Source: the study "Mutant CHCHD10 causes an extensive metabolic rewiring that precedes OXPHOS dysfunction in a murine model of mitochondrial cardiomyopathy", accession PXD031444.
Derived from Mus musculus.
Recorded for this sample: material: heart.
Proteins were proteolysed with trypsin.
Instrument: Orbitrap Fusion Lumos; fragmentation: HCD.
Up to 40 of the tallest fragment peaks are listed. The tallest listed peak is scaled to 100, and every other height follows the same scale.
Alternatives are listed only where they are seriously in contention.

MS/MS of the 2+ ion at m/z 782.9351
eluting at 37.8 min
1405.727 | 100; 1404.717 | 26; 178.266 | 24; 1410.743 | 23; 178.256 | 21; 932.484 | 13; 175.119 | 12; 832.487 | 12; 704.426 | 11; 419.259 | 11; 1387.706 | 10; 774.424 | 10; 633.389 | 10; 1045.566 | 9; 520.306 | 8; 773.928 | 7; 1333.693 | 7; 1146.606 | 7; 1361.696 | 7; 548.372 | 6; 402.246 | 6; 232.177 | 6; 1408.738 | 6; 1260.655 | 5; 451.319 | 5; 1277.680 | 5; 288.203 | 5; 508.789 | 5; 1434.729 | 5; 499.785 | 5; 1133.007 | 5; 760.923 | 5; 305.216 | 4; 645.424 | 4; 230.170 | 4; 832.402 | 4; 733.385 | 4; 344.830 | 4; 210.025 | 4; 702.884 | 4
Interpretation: (tmtpro)-NTLAQTTENLR [99%]
Modifications: a TMTpro tag on the N-terminus
Calculated mass: 1563.8541 Da
Intensity explained: 31%
Cleavages seen: 8 of 10
Protein: Desmoplakin (Dsp, E9Q557)
Residues: 1426-1436
Organism: Mus musculus
Measured neutral mass: 1563.856 Da
Order taken from the database: T6-E8
Assigned peaks:
m/z 175.119: y1+
m/z 288.203: y2+
m/z 402.246: y3+
m/z 733.385: y6+
m/z 932.484: y8+
m/z 1045.566: y9+
m/z 1146.606: y10+
m/z 419.259: b1+
m/z 520.306: b2+
m/z 633.389: b3+
m/z 704.426: b4+
m/z 832.487: b5+
m/z 1277.680: b9+
m/z 773.928: precursor-H2O++
m/z 774.424: precursor-NH3++
m/z 305.216: whole tag